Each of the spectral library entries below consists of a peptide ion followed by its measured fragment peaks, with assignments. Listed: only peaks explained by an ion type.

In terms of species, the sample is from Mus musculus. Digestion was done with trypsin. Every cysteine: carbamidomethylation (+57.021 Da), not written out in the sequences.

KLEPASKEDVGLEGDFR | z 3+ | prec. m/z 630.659
120.081 9 = immonium F
175.119 16 = y1
216.135 10 = int(SK)
225.159 8 = b2-NH3
242.186 9 = b2
256.128 8 = int(PAS)
322.187 100 = y2
353.217 16 = b3-H2O
371.228 28 = b3
494.235 19 = y4
499.760 16 = b9^2
623.278 34 = y5
628.290 11 = int(PASKED)
736.365 13 = y6
760.370 44 = y14^2
793.383 67 = y7
815.889 16 = y15-H2O^2
892.455 18 = y8
1007.476 22 = y9
1136.520 16 = y10
Confidence: 99%

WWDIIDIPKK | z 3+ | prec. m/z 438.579
129.102 50 = y1-H2O
130.086 12 = y1-NH3
147.113 27 = y1
159.092 82 = immonium W
201.123 47 = int(DI-CO)
226.155 54 = int(PK)
229.117 12 = int(DI)
275.208 10 = y2
345.172 10 = a2
354.248 7 = y3-H2O
372.260 100 = y3
373.163 9 = b2
485.342 21 = y4
488.190 26 = b3
600.372 33 = y5
601.270 8 = b4
713.454 24 = y6
941.563 7 = y8
Confidence: 99%